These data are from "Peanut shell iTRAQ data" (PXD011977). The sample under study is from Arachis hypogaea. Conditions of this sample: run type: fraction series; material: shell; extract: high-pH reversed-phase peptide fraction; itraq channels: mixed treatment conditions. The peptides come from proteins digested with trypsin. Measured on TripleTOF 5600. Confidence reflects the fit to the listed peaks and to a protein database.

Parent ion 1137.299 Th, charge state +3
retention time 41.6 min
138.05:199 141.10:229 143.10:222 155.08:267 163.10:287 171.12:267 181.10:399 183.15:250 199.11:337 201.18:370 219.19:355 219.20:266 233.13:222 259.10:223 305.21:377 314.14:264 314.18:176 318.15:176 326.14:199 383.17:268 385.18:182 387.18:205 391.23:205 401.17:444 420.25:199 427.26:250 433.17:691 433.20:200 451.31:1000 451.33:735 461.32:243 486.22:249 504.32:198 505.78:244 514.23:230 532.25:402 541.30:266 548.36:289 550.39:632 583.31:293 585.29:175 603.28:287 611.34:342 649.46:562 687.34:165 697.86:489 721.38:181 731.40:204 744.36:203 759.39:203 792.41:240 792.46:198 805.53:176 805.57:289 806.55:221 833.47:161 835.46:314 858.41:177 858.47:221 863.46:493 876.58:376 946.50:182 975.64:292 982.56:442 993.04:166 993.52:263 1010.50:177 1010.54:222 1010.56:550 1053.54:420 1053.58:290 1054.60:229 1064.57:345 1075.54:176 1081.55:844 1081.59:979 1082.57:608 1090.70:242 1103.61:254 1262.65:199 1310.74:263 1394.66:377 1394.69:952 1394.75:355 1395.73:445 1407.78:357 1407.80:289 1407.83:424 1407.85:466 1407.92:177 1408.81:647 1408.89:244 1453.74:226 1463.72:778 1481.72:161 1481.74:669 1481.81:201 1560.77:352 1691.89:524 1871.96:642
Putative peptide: [iTRAQ8plex]-RMEAAFAPTDSPLPTIPGYDVAGVVVK[iTRAQ8plex]
Estimated probability: 99%
Competing matches: none in contention
Intensity explained: 37%
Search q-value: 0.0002
Protein match: Enoyl reductase (ER) domain-containing protein (Ahy_A06g029967, A0A445CUR8)
Residues: 56-82
Measured neutral mass: 3408.875 Da
Stretches of unproven order: M2-E3, P8-D10, P12-L13, P14-I16, G18-Y19, G23-V24, V26-K27
Fragment annotation: 550.39 [y2] | 649.46 [y3] | 805.53 [y5] | 876.58 [y6] | 975.64 [y7] | 1090.70 [y8] | 1310.74 [y10] | 1407.80 [y11] | 461.32 [b1] | 721.38 [b3] | 863.46 [b5] | 1010.54 [b6] | 505.78 [b6++] | 1081.59 [b7] | 541.30 [b7++] | 1394.69 [b10] | 697.86 [b10++] | 1481.74 [b11] | 1691.89 [b13] | 993.52 [b6-NH3] | 1262.65 [b9-NH3] | 1463.72 [b11-H2O] | 1560.77 [b12-H2O] | 1871.96 [b15-H2O] | 993.04 [b16-H2O++] | 1053.58 [a7] | 1453.74 [a11] | 401.17 [internal PTDS] | 433.17 [internal PGYD] | 305.21 [tag ion]